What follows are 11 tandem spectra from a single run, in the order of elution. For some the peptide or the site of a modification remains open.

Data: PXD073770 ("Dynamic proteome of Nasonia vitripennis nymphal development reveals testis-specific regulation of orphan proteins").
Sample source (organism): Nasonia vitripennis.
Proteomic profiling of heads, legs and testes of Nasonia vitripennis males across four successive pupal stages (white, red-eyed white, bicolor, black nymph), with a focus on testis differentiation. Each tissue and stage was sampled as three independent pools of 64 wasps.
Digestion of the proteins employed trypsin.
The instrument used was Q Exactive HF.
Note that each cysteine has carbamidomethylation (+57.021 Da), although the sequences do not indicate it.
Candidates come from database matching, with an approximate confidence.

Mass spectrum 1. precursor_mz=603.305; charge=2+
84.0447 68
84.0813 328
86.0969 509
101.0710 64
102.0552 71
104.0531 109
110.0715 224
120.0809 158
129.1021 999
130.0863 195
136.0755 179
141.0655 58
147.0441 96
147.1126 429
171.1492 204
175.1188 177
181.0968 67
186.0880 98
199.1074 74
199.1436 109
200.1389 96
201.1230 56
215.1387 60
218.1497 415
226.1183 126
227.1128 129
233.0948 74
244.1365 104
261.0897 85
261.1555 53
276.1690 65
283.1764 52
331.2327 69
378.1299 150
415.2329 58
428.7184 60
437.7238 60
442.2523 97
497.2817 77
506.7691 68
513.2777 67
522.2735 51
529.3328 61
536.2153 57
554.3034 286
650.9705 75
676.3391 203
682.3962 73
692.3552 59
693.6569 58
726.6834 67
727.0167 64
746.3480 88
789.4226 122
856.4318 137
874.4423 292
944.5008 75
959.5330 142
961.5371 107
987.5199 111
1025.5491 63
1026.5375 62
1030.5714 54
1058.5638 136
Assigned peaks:
147.11  y1+
261.16  y2+
944.50  y9+
261.09  b2+
129.10  y1-H2O+
130.09  y1-NH3+
233.09  a2+
84.04  immonium E-H2O
84.08  immonium K-NH3
86.10  immonium L/I
102.06  immonium E
104.05  immonium M
Sequence: METANIVNANK selected as M+1 (unlikely) or RSEECNVLAK (unlikely)
Different peptides fit this precursor.

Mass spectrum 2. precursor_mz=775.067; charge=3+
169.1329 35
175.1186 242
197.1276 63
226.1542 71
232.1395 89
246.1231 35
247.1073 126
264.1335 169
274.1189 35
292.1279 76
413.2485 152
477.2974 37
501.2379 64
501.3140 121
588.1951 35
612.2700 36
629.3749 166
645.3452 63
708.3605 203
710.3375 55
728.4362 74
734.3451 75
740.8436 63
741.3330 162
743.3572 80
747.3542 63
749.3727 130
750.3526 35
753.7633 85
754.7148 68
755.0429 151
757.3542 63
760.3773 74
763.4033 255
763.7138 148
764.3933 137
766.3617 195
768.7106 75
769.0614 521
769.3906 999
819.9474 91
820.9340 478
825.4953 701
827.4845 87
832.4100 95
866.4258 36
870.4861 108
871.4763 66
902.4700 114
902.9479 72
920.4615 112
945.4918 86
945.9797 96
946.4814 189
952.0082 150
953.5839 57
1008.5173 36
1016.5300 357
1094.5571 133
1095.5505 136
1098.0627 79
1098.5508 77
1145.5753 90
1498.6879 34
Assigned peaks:
175.12  y1+
501.31  y5+
629.37  y6+
728.44  y7+
825.50  y8+
413.25  y8++
953.58  y9+
477.30  y9++
645.35  y12++
763.40  y14++
819.95  y15++
870.49  y16++
952.01  y17++
1016.53  y18++
1098.06  y19++
292.13  b2+
1498.69  b12+
274.12  b2-H2O+
740.84  b12-H2O++
741.33  b12-NH3++
264.13  a2+
769.06  p-H2O+++
769.39  p-NH3+++
169.13  PV-CO internal
197.13  PV internal
226.15  KP internal
Sequence: QYEYTIHVNAEKPVQGAVVR with a sodium ion in place of a proton (+21.982 Da); the site is not settled (probable)

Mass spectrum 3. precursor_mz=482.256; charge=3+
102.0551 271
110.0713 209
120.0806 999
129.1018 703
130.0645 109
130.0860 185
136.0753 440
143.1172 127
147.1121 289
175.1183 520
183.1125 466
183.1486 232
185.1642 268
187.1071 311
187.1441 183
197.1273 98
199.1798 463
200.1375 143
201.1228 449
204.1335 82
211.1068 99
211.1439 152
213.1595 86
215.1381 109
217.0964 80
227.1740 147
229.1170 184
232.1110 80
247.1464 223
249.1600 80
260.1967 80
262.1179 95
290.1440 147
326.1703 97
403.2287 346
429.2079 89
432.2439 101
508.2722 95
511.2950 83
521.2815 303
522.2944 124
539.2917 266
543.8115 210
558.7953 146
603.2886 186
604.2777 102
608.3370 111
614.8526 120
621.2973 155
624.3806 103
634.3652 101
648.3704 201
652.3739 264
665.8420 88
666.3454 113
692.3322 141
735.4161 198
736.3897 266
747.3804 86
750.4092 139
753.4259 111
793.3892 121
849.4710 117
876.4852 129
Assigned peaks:
175.12  y1+
290.14  y2+
403.23  y3+
621.30  y4+
692.33  y5+
793.39  y6+
539.29  b5+
652.37  b6+
753.43  b7+
603.29  y4-H2O+
604.28  y4-NH3+
521.28  b5-H2O+
634.37  b6-H2O+
735.42  b7-H2O+
736.39  b7-NH3+
102.06  a1+
511.30  a5+
624.38  a6+
Sequence: EGRPVLTAW[+31.9898]LDR (probable)
Elemental formula: C63H101N19O20
Intensity explained: 29%
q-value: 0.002
Protein match: glutathione transferase (100118227, A0A7M6UDL9)

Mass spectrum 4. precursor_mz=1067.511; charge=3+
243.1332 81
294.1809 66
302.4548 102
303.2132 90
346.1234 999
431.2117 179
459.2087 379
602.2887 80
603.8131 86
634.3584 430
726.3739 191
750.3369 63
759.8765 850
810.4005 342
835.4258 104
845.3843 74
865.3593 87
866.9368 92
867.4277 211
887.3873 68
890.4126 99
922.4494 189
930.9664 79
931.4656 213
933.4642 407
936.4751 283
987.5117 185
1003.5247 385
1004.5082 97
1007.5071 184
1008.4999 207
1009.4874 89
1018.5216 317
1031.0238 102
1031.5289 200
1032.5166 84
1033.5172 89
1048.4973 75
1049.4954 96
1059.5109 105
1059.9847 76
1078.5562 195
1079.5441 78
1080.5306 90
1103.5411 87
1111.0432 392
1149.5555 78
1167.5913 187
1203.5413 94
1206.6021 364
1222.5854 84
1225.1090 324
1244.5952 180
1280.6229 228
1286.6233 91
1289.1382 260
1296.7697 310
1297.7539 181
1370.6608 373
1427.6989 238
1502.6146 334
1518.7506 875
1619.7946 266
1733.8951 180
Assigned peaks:
303.21  y2+
835.43  y8+
936.48  y9+
1007.51  y10+
1078.56  y11+
1206.60  y13+
603.81  y13++
1518.75  y16+
759.88  y16++
1619.79  y17+
810.40  y17++
866.94  y18++
930.97  y19++
987.51  y20++
1031.02  y21++
1111.04  y22++
1167.59  y23++
1225.11  y24++
1289.14  y25++
1370.66  y26++
346.12  b3+
459.21  b4+
750.34  b6+
865.36  b7+
922.45  y19-NH3++
1280.62  y25-NH3++
431.21  a4+
243.13  EI internal
931.47  y19++ isotope
1031.53  y21++ isotope
Sequence: SEEIYQDLCSLQLTPSQGAAATSTTGGEKR selected as M+2 (confident)
Elemental formula: C132H216N38O52S
Intensity explained: 61%
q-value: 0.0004

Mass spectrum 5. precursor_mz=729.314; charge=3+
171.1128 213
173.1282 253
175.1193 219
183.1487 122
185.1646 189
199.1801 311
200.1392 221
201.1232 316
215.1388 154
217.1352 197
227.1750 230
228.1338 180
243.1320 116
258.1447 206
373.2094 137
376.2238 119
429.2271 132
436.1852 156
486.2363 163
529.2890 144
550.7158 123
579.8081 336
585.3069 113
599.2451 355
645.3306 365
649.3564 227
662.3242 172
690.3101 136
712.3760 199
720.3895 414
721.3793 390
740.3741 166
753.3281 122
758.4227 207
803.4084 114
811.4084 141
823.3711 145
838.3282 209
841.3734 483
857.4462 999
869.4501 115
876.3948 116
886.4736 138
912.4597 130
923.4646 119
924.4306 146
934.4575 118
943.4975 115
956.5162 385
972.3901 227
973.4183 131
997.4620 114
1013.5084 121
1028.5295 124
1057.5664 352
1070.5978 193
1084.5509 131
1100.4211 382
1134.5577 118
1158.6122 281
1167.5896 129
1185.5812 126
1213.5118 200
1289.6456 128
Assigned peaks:
436.19  y3+
599.25  y4+
841.37  y6+
838.33  b7+
1100.42  b9+
550.72  b9++
1213.51  b10+
258.14  y2-H2O+
823.37  y6-H2O+
Sequence: FTHSSDYFDLMLEYCEK selected as M+1 (probable)
Elemental formula: C98H137N21O32S2
Intensity explained: 17%
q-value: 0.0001
Protein match: Bifunctional glutamate/proline--tRNA ligase (A0A7M7QFY7)

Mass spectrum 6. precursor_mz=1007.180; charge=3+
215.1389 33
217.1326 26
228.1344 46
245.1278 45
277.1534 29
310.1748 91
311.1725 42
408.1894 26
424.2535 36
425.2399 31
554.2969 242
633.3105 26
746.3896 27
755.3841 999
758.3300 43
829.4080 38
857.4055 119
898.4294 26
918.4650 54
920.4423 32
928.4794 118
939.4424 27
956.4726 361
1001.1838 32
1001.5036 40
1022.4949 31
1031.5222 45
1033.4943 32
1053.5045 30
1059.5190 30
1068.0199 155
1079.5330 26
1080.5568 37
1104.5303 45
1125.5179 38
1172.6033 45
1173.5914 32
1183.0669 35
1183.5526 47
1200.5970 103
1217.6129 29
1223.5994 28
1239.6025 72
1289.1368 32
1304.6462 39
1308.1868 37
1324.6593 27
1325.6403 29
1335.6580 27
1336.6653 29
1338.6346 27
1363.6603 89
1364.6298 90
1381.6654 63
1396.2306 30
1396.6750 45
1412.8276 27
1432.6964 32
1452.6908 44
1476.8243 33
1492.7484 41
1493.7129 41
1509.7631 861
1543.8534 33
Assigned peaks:
918.47  y8+
1033.49  y9+
1104.53  y10+
1217.61  y11+
1304.65  y12+
1432.70  y13+
898.43  y16++
1068.02  y20++
1125.52  y21++
1183.07  y22++
1239.60  y23++
1289.14  y24++
228.13  b2+
1200.60  y11-NH3+
1059.52  y20-NH3++
1336.67  y25-H2O++
311.17  b3-H2O+
424.25  b4-H2O+
425.24  b4-NH3+
1509.76  p++
Sequence: QVTLVLDDPAGNSYIQSLADNGTDDRLK selected as M+1 (probable)
Elemental formula: C128H208N36O48
Intensity explained: 34%
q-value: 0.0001
Protein match: Zinc finger protein ZPR1 (100115924, A0A7M7LRH4)

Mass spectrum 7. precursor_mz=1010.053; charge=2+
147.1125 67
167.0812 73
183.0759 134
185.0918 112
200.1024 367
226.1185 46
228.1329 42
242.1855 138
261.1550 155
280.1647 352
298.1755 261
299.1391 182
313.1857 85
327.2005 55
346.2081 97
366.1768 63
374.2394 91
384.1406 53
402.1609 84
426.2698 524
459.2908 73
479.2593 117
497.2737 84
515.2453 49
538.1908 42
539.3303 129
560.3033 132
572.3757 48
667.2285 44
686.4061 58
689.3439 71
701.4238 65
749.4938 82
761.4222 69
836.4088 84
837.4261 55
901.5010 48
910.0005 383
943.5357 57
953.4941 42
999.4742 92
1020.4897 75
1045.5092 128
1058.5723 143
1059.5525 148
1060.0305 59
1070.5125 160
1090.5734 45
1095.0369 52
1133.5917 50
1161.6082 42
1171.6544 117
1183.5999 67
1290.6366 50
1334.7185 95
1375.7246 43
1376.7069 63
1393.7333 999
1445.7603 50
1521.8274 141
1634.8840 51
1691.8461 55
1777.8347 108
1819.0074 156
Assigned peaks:
147.11  y1+
261.16  y2+
374.24  y3+
560.30  y5+
689.34  y6+
836.41  y7+
999.47  y8+
1070.51  y9+
1183.60  y10+
1393.73  y12+
1521.83  y13+
761.42  y13++
1819.01  y16+
910.00  y16++
200.10  b2+
497.27  b5+
1375.72  y12-H2O+
1376.71  y12-NH3+
183.08  b2-NH3+
366.18  b4-H2O+
479.26  b5-H2O+
167.08  PS-H2O internal
185.09  PS internal
226.12  QP internal
228.13  LN internal
242.19  LK internal
280.16  PSL-H2O internal
298.18  PSL internal
426.27  PSLK internal
Sequence: AQPSLKPLIAYFEGELNK selected as M+1 (confident)
Elemental formula: C94H148N22O27
Intensity explained: 66%
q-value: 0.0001
Protein match: Apolipophorins (100120378, A0A7M7G5E8)

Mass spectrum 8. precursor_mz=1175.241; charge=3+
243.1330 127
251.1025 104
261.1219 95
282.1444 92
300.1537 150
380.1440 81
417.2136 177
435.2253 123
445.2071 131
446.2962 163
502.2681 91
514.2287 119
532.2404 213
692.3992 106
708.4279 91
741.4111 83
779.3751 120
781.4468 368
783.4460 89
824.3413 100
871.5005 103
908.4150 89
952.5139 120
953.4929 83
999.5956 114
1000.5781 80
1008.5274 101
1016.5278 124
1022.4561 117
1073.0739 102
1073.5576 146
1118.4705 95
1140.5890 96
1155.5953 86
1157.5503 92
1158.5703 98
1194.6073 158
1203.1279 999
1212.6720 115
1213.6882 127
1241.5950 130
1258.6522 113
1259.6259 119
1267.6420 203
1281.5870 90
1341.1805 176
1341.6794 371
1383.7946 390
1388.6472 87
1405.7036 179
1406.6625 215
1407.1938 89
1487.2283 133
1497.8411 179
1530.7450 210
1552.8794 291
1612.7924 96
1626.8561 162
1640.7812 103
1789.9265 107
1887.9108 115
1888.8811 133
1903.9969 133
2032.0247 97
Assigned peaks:
446.30  y4+
708.43  y6+
871.50  y7+
999.60  y8+
1383.79  y12+
692.40  y12++
1497.84  y13+
1626.86  y14+
1789.93  y15+
1904.00  y16+
2032.02  y17+
1016.53  y17++
1073.07  y18++
1203.13  y20++
1267.64  y21++
1341.18  y22++
1405.70  y23++
1487.23  y24++
1530.75  y25++
1640.78  y27++
243.13  b2+
300.15  b3+
1118.47  b9+
1194.61  y20-NH3++
1258.65  y21-H2O++
282.14  b3-H2O+
445.21  b4-H2O+
532.24  b5-H2O+
824.34  b7-H2O+
251.10  YS internal
261.12  PY internal
380.14  SYE internal
502.27  PYLQ internal
779.38  PYLQNY internal
1341.68  y22++ isotope
Sequence: EIGYSYEFEPYLQNYENPSTVKYYVSLVK selected as M+1 (confident)
Elemental formula: C166H236N34O51
Intensity explained: 62%
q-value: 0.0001
Protein match: Uncharacterized protein (A0A7M7G0T6)

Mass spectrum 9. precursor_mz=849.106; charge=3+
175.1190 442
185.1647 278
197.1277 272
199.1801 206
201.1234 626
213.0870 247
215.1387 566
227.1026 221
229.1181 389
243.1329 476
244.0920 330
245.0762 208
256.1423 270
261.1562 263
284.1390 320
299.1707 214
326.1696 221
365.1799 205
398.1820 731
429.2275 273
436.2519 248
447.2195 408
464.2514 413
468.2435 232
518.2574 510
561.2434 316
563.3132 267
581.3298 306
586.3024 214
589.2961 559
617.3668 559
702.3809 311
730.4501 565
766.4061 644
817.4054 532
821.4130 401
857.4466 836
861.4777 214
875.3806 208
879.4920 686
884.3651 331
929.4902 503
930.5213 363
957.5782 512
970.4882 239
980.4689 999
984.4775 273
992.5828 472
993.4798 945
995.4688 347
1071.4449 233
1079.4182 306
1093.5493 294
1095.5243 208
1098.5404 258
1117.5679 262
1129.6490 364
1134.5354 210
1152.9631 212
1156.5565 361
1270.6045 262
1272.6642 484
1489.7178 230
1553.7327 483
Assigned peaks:
993.48  y8+
1156.56  y9+
1270.60  y10+
1553.73  y12+
227.10  b2+
326.17  b3+
581.33  b6+
766.41  b8+
879.49  b9+
992.58  b10+
929.49  y8-CH4SO+
365.18  b4-H2O+
464.25  b5-H2O+
563.31  b6-H2O+
861.48  b9-H2O+
299.17  GQI internal
398.18  PWN internal
561.24  PWNY internal
Sequence: EPVGVVGQIIPWNYPIM[+15.9949]MTAWK (unlikely) or EPVGVVGQIIPWNYPIMM[+15.9949]TAWK (unlikely)
Positional isomers that this scan does not fully resolve.

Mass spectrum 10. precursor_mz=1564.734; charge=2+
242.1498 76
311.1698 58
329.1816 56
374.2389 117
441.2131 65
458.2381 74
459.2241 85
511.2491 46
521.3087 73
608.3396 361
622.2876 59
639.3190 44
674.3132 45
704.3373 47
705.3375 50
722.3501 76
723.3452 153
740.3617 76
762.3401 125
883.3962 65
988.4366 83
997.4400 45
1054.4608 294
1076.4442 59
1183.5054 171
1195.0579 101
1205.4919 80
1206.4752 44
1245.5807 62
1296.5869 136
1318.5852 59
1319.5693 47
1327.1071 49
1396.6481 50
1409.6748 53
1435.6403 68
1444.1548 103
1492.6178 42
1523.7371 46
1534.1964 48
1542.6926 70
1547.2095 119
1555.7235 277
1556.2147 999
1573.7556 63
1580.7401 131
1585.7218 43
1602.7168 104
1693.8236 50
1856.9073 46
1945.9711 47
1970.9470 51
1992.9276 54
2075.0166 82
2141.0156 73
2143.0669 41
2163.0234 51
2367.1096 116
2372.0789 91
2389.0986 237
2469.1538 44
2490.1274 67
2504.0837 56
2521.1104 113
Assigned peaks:
374.24  y3+
521.31  y4+
608.34  y5+
883.40  y7+
997.44  y8+
1054.46  y9+
1183.51  y10+
1296.59  y11+
1409.67  y12+
1580.74  y14+
1693.82  y15+
1856.91  y16+
1970.95  y17+
2141.02  y19+
2389.10  y21+
1195.06  y21++
2490.13  y22+
1245.58  y22++
1327.11  y23++
1444.15  y25++
242.15  b2+
329.18  b3+
639.32  b5+
740.36  b6+
988.44  b8+
1435.64  b12+
1945.97  b17+
2075.02  b18+
2521.11  b22+
2372.08  y21-NH3+
1318.59  y23-NH3++
311.17  b3-H2O+
458.24  b4-H2O+
459.22  b4-NH3+
622.29  b5-NH3+
722.35  b6-H2O+
723.35  b6-NH3+
2504.08  b22-NH3+
1555.72  p-H2O++
1556.21  p-NH3++
Sequence: QISFYTPEGLNYLGNIIEGNCDSFNIK + a sodium ion in place of a proton (+21.982 Da) (site open) (probable)

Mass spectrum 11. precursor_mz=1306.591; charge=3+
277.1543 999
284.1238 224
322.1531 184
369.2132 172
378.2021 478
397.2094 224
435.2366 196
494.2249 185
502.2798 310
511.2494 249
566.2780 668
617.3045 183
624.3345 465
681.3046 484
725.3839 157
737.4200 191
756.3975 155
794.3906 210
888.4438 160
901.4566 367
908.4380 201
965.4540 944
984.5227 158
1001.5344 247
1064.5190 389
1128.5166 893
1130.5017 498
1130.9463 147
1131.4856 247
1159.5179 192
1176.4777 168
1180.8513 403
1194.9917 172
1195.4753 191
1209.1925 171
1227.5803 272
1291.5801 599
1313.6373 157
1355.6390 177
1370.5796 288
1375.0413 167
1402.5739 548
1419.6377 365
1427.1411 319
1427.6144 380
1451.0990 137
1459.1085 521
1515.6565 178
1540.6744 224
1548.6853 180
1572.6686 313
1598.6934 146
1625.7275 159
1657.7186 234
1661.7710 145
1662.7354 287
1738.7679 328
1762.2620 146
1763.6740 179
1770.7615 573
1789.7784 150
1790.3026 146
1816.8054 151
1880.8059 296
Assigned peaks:
322.15  y2+
435.24  y3+
566.28  y4+
681.30  y5+
794.39  y6+
908.44  y7+
965.45  y8+
1128.52  y9+
1291.58  y10+
1419.64  y11+
1548.69  y12+
1662.74  y13+
1880.81  y15+
1194.99  y20++
1402.57  y24++
1459.11  y25++
1515.66  y26++
1572.67  y27++
1657.72  y29++
1770.76  y31++
1180.85  y31+++
277.15  b2+
378.20  b3+
888.44  b8+
1001.53  b9+
502.28  y4-CH4SO+
617.30  y5-CH4SO+
901.46  y8-CH4SO+
1064.52  y9-CH4SO+
1227.58  y10-CH4SO+
1355.64  y11-CH4SO+
1816.81  y15-CH4SO+
1370.58  y24-CH4SO++
1540.67  y27-CH4SO++
1625.73  y29-CH4SO++
1738.77  y31-CH4SO++
1762.26  y31-NH3++
756.40  b7-H2O+
284.12  PEG internal
397.21  PEGL internal
511.25  PEGLN internal
624.33  PEGLNI internal
Sequence: IYTPEGLNILGNMIEGNADSMNEQYYGNIDMLM[+15.9949]R + a sodium ion in place of a proton (+21.982 Da) (site open) (probable)
Protein match: Uncharacterized protein (100118565, A0A7M6UW47)